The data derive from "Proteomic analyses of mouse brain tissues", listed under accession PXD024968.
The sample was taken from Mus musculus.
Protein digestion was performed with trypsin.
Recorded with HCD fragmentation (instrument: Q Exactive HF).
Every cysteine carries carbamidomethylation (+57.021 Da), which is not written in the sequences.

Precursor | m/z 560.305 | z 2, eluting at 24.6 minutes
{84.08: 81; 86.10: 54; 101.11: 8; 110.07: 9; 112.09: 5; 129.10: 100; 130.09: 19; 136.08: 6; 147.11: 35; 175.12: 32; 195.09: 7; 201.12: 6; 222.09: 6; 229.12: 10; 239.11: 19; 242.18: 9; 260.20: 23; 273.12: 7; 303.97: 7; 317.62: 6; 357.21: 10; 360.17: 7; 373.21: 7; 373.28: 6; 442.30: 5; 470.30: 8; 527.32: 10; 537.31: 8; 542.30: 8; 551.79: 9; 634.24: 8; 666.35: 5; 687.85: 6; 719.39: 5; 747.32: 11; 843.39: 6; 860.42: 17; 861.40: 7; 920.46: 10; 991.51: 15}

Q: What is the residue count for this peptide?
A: The peptide is 9 residues long.

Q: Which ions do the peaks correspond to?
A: y1 +K 147.11, y2 +L 260.20, y3 +L 373.28, y7 920.46, y8 +A 991.51, b3 +KAC 360.17, b5 +NC 634.24, b5(2+) 317.62, b6 +L 747.32, b7 +L 860.42, y1-18 129.10, y1-17 130.09, y2-18 242.18, b7-17 843.39, a1 101.11, prec-17(2+) 551.79, immonium K-17 84.08, immonium L/I 86.10

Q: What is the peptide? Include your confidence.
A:
#1 KACNCLLLK - near certain, 99%